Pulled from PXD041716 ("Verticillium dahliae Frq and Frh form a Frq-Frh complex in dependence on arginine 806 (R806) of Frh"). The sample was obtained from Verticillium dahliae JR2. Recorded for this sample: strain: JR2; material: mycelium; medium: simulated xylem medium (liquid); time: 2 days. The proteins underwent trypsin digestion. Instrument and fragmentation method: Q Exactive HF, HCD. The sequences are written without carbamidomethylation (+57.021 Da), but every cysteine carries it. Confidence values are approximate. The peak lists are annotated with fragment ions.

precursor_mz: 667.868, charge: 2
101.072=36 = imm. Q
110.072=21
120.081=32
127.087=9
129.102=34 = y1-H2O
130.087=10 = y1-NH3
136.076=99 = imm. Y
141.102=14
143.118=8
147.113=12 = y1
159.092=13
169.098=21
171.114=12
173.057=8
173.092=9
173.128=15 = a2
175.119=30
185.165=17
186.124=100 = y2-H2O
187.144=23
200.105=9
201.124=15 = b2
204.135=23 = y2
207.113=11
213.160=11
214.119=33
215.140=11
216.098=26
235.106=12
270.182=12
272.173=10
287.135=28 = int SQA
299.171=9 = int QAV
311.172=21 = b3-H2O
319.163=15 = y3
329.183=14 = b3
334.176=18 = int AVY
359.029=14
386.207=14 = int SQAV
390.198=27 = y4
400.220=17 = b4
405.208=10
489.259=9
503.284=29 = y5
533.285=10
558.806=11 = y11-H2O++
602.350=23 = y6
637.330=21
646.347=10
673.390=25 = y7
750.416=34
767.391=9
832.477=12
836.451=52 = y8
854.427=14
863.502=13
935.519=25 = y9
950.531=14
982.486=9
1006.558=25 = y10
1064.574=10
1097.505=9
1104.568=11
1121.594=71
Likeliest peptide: ISQAVYAVIADGK, 99%
Formula: C60H99N15O19; Theoretical neutral mass: 1333.7242 Da; Matched intensity: 53%; Backbone bonds with an ion: 11 of 12; From protein: Isocitrate dehydrogenase [NAD] subunit 1, mitochondrial (BJF96_g6384, A0A2J8BZZ0); Residues: 344-356; Residues whose order the peaks leave open: I1-S2